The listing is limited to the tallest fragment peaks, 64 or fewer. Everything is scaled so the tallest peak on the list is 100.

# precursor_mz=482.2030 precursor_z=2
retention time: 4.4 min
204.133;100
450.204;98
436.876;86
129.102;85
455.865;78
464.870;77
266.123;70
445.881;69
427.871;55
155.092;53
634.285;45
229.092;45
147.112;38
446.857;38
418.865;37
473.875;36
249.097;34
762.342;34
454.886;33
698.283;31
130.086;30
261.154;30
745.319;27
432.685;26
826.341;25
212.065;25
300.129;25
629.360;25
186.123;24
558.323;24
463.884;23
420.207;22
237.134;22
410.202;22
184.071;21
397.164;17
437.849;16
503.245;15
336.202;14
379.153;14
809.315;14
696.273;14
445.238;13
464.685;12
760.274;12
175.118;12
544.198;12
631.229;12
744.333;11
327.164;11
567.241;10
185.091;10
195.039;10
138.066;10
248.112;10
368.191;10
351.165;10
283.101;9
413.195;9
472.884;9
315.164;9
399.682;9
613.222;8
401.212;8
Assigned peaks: y1 147.11; y2 204.13; y4 420.21; y5 567.24; y6 698.28; y7 826.34; b2 266.12; b3 397.16; b4 544.20; b5 631.23; b6 760.27; y1-H2O 129.10; y1-NH3 130.09; y2-H2O 186.12; y3-H2O 315.16; y5-CH4SO 503.25; y6-CH4SO 634.29; y7-CH4SO 762.34; y7-NH3 809.32; b2-H2O 248.11; b2-NH3 249.10; b3-H2O 379.15; b5-H2O 613.22; b6-CH4SO 696.27; parent-CH4SO^2 450.20
Best match: HQMM[Oxidation]SEGK
ID confidence: 0.95
Modifications: oxidation on M4 | Chemical formula: C37H62N12O14S2 | Calculated mass: 962.3950 Da | Cleavages seen: 7 of 7 | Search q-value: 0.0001 | Source protein: Titin (Ttn, A2ASS6) | Location: 14746-14753 | Protein's organism: Mus musculus

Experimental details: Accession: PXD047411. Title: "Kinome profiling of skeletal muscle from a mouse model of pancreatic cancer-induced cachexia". Biological source: Mus musculus. Enzyme: trypsin. The fragmentation method was HCD, and the measurements were made on Q Exactive HF.